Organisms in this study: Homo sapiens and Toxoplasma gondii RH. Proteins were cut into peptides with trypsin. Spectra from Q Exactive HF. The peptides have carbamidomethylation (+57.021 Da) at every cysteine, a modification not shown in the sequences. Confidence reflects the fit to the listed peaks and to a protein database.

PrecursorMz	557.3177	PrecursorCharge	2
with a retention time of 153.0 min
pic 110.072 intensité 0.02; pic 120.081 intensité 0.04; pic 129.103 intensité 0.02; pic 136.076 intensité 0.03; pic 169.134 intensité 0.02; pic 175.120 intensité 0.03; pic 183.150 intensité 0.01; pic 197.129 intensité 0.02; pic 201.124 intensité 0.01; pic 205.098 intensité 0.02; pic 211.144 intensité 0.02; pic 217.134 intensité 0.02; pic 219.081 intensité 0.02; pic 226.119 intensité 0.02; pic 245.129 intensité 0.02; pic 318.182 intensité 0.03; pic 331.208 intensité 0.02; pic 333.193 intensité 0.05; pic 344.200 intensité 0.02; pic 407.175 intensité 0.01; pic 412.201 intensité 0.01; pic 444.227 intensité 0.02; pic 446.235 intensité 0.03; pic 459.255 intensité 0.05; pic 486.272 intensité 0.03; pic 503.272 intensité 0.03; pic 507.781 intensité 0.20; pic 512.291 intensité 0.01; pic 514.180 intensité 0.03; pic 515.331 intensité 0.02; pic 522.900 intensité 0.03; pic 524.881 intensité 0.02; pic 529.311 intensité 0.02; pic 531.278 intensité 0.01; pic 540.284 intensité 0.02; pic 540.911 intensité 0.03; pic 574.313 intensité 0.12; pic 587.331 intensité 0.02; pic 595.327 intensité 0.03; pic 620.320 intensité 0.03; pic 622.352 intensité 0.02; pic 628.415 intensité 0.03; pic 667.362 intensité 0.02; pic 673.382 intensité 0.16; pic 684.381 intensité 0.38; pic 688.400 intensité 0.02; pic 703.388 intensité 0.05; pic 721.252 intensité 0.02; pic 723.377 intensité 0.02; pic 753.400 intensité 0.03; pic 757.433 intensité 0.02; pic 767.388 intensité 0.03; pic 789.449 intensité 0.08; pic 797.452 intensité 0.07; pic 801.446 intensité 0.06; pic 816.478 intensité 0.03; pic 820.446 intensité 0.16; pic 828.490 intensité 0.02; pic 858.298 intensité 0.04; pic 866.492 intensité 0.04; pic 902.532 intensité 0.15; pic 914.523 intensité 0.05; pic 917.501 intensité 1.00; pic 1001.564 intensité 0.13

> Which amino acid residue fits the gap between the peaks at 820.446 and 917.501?
Difference 97.055, in line with proline (P) (residue mass 97.053).

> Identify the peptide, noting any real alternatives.
VPPFVAAAWR
Estimated probability: 99%

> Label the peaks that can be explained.
120.081 is imm(F), 169.134 is a2, 175.120 is y1, 197.129 is b2, 217.134 is int. PF-CO, 245.129 is int. PF, 318.182 is int. FVA, 344.200 is int. PFV, 459.255 is y8++, 486.272 is int. PFVAA, 503.272 is y4, 507.781 is y9++, 512.291 is int. PPFVA, 574.313 is y5, 673.382 is y6, 820.446 is y7, 917.501 is y8